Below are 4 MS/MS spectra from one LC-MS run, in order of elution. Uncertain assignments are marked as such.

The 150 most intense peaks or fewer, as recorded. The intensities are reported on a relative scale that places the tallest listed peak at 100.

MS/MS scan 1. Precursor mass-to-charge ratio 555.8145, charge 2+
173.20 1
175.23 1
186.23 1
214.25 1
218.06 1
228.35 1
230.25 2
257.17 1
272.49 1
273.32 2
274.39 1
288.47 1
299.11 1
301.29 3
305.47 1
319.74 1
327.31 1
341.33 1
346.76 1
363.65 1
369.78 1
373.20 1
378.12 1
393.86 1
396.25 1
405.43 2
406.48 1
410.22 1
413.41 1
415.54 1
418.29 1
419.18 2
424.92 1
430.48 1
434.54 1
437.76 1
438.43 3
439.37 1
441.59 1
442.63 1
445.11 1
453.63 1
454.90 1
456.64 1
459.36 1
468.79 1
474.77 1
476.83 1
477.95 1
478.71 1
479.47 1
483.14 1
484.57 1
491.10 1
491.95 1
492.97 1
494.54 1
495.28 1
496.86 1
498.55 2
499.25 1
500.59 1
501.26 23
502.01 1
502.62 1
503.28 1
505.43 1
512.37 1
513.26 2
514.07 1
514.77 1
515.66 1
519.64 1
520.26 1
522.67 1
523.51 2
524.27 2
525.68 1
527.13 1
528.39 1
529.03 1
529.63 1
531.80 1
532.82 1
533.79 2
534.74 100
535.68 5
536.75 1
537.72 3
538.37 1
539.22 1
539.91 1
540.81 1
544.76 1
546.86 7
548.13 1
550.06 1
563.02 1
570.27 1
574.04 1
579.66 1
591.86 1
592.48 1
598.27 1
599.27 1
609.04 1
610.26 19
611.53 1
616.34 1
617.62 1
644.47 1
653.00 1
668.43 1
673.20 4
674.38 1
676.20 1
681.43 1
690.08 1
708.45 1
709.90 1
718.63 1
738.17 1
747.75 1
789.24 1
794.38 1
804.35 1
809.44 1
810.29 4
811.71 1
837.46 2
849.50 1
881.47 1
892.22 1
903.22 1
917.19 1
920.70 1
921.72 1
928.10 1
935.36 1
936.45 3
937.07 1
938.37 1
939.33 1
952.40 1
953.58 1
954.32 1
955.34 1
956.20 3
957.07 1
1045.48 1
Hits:
* [TMT6plex]-AHGN[Deamidated]AGVVR: 0.99
Assigned peaks: [(273.32, "a1"), (301.29, "b1"), (438.43, "b2"), (439.37, "b2 isotope"), (501.26, "y5"), (546.86, "p-18(2+)"), (610.26, "b4"), (673.20, "y7"), (674.38, "y7 isotope"), (810.29, "y8"), (837.46, "b7"), (936.45, "b8")]

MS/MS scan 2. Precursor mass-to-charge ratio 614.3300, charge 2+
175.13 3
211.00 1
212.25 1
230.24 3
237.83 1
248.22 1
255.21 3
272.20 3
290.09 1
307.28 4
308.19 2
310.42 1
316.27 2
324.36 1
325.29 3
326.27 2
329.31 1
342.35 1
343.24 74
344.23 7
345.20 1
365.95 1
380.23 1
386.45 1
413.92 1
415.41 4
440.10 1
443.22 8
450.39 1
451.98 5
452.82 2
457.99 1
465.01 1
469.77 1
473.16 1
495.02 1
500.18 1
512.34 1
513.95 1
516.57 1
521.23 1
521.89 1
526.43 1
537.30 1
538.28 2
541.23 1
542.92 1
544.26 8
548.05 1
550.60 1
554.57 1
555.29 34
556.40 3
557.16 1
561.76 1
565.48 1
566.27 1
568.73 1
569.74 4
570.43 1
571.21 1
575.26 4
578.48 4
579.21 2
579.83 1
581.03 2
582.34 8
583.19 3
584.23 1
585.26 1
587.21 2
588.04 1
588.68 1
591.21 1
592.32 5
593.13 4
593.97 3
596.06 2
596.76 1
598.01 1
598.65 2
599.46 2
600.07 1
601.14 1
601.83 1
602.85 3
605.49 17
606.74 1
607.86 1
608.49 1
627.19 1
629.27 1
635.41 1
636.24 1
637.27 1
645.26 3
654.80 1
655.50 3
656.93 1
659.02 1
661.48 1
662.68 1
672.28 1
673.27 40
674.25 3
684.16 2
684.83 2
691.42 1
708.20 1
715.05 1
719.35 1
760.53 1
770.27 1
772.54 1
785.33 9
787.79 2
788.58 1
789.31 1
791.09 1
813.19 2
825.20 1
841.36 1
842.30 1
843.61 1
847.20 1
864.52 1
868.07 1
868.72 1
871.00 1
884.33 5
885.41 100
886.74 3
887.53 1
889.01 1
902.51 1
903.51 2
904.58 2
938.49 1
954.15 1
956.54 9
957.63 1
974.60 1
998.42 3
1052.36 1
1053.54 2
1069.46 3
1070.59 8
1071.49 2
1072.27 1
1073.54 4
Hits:
* [TMT6plex]-NVTEPDAPR: 0.99
Assigned peaks: [(175.13, "y1"), (255.21, "y2-17"), (272.20, "y2"), (325.29, "y3-18"), (343.24, "y3"), (443.22, "b2"), (544.26, "b3"), (555.29, "y5"), (556.40, "y5 isotope"), (605.49, "p-18(2+)"), (673.27, "b4"), (674.25, "b4 isotope"), (785.33, "y7"), (884.33, "y8"), (885.41, "b6"), (956.54, "b7"), (957.63, "b7 isotope")]

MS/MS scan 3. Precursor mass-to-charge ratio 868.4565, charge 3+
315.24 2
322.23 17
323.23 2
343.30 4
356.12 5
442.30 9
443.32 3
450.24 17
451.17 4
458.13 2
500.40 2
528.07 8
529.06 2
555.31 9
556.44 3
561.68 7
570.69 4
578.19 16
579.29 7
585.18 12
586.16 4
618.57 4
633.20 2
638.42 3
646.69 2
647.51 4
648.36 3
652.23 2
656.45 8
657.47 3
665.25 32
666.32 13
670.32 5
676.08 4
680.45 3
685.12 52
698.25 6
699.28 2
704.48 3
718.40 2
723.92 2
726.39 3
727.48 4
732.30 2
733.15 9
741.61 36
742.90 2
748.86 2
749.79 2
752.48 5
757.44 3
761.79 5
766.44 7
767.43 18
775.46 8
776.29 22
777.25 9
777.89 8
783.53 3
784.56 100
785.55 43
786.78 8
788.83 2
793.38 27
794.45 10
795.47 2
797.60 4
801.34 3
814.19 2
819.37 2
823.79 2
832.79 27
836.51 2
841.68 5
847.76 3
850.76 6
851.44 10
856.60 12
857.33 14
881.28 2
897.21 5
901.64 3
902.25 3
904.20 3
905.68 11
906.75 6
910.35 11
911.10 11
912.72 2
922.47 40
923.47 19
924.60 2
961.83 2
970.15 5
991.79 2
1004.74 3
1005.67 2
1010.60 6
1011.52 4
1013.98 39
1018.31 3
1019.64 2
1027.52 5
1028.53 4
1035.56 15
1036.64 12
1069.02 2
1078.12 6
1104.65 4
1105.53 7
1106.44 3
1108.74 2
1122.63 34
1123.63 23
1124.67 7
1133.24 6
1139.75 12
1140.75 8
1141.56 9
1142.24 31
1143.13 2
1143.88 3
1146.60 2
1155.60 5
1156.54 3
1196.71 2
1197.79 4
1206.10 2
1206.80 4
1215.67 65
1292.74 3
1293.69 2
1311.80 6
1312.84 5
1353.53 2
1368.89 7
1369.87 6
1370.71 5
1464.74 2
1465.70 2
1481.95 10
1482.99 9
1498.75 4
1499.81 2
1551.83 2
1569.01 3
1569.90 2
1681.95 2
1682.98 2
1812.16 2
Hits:
* [TMT6plex]-LVLTQPEEGN[Deamidated]GLSLEQSQQFR: 0.75
* [TMT6plex]-LVLTQ[Deamidated]PEEGNGLSLEQSQQFR: 0.10
The peaks do not settle the modification site.
Assigned peaks, taking the likeliest candidate: [(322.23, "y2"), (343.30, "b1"), (442.30, "b2"), (443.32, "b2 isotope"), (450.24, "y3"), (451.17, "y3 isotope"), (555.31, "b3"), (556.44, "b3 isotope"), (578.19, "y4"), (579.29, "y4 isotope"), (656.45, "b4"), (657.47, "b4 isotope"), (665.25, "y5"), (666.32, "y5 isotope"), (685.12, "b11(2+)"), (704.48, "y12(2+)"), (733.15, "y13(2+)"), (741.61, "b12(2+)"), (767.43, "b5-17"), (775.46, "y6-18"), (784.56, "b5"), (785.55, "b5 isotope"), (793.38, "y6"), (794.45, "y6 isotope"), (797.60, "y14(2+)"), (832.79, "b14-18(2+)"), (910.35, "y16(2+)"), (922.47, "y7"), (923.47, "y7 isotope"), (970.15, "b16(2+)"), (1010.60, "b7"), (1011.52, "b7 isotope"), (1013.98, "b17(2+)"), (1035.56, "y8"), (1036.64, "y8 isotope"), (1105.53, "y9-17"), (1106.44, "y9-17 isotope"), (1122.63, "y9"), (1123.63, "y9 isotope"), (1139.75, "b8"), (1140.75, "b8 isotope"), (1141.56, "b19(2+)"), (1196.71, "b9"), (1292.74, "y11"), (1311.80, "b10"), (1312.84, "b10 isotope"), (1368.89, "b11"), (1369.87, "b11 isotope"), (1464.74, "y13"), (1465.70, "y13 isotope"), (1481.95, "b12"), (1482.99, "b12 isotope"), (1569.01, "b13"), (1569.90, "b13 isotope"), (1681.95, "b14")]

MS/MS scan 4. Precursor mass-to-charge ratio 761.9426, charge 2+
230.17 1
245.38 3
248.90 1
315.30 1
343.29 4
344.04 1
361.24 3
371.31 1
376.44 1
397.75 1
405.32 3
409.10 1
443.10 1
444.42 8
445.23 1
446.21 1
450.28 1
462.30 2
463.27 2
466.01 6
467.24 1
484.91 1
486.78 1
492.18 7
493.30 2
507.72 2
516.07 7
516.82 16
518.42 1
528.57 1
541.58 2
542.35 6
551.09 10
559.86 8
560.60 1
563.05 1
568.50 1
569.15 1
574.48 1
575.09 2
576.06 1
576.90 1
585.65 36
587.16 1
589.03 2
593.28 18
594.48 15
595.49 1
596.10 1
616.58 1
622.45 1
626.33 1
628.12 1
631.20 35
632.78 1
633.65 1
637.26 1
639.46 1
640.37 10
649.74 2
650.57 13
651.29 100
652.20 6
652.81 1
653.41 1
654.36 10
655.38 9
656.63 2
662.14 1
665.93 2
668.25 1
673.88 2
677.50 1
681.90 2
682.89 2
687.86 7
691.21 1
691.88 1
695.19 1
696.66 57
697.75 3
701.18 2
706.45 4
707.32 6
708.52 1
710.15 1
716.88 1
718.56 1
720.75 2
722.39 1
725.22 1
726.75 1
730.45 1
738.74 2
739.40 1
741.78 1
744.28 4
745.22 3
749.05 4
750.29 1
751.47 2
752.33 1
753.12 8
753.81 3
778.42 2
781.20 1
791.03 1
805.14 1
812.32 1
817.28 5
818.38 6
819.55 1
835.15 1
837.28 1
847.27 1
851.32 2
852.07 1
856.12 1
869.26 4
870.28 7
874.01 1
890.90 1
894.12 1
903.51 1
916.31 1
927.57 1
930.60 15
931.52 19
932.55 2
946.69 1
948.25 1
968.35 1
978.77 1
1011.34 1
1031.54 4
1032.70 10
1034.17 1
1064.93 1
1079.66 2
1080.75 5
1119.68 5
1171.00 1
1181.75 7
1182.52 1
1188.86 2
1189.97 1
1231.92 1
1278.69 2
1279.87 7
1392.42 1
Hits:
* [TMT6plex]-ITPIYLTSC[Carbamidomethyl]LL: 0.90
Assigned peaks: [(343.29, "b1"), (405.32, "y3"), (444.42, "b2"), (445.23, "b2 isotope"), (492.18, "y4"), (493.30, "y4 isotope"), (593.28, "y5"), (654.36, "b4"), (706.45, "y6"), (753.12, "p-18(2+)"), (930.60, "b6"), (1031.54, "b7"), (1278.69, "b9")]

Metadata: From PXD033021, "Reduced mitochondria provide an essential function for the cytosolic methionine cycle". This sample is of Paratrimastix pyriformis origin. Differential centrifugation fractions (9 pellets plus cytosol); SP3 trypsin digestion; TMT10plex labelling; pooled and high-pH reversed-phase fractionated into 8 fractions; nanoLC on 50 cm EASY-Spray column, Orbitrap Fusion SPS-MS3. The sample: material: cells; tmt channels: differential centrifugation subcellular fractions (LOPIT). The peptides result from digestion with trypsin. Setup: Orbitrap Fusion, CID. The fragment scans are low resolution (about ±0.5 m/z).